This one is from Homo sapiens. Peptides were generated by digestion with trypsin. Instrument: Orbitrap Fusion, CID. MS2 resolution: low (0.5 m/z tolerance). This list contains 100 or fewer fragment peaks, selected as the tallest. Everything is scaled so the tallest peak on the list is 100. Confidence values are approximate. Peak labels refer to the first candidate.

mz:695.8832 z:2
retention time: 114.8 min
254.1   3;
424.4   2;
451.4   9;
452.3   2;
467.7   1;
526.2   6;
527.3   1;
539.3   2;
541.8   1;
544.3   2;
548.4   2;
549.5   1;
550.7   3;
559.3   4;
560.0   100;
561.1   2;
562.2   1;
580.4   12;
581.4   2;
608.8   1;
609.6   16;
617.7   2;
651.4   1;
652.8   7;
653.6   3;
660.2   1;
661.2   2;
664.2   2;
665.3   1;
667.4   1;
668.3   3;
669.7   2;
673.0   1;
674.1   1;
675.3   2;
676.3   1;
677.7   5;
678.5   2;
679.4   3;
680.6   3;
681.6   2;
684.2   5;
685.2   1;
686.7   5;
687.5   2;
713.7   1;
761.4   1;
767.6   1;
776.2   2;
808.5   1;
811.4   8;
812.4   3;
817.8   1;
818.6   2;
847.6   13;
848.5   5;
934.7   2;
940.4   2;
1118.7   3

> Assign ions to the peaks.
y_1 = 451.4 | y_2 = 580.4 | y_3 = 679.4 | y_5 = 847.6 | y_6 = 934.7 | y_8 = 1118.7 | y_8++ = 560.0 | y_9++ = 609.6 | b_5 = 544.3 | b_8 = 811.4 | b_9 = 940.4 | b_5-H2O = 526.2 | y_1 M+1 = 452.3 | b_5-H2O M+1 = 527.3 | y_2 M+1 = 581.4 | b_8 M+1 = 812.4 | y_5 M+1 = 848.5

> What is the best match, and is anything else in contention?
(ac)-MVPSSPAVEK(tmtpro)
Estimated probability: 0.99
Next best: none close

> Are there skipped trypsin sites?
Zero missed sites.

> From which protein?
Reduced folate transporter (SLC19A1, P41440), residues 1 to 10.

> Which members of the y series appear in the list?
y1, y2, y3, y5, y6, y8 and y9.

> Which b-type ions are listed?
b5, b8 and b9.